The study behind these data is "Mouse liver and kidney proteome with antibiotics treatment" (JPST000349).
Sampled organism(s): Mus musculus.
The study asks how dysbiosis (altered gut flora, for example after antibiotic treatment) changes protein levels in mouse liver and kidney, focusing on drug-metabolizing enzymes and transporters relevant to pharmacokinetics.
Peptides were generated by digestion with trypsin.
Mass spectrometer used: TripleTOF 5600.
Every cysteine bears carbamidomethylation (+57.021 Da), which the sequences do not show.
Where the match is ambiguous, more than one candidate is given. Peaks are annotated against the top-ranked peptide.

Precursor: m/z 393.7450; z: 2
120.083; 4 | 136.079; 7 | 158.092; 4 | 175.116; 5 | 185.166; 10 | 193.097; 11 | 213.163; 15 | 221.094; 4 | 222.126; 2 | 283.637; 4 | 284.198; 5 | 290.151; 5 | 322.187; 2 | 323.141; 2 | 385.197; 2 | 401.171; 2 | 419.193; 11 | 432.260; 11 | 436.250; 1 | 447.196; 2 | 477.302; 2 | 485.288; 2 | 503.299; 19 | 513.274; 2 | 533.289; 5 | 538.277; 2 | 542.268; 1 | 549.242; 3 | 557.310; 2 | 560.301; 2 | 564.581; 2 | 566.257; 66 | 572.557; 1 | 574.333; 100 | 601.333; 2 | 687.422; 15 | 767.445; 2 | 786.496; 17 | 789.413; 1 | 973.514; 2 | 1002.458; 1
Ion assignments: 175.116 = y1+ +R, 432.260 = y4+ +GSL, 503.299 = y5+ +A, 574.333 = y6+ +A, 687.422 = y7+ +L, 213.163 = b2+ +VL, 284.198 = b3+ +A, 158.092 = y1-NH3+, 485.288 = y5-H2O+, 557.310 = y6-NH3+, 185.166 = a2+
Proposed sequence: VLAAGSLR
Confidence: 99%
Close rivals: none
PTMs: none
Chemical formula: C34H63N11O10
Matched intensity: 52%
Bonds covered: 5 of 7
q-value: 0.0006
Species: Mus musculus
Observed mass: 785.475 Da
Order not shown by the fragments: G5-L7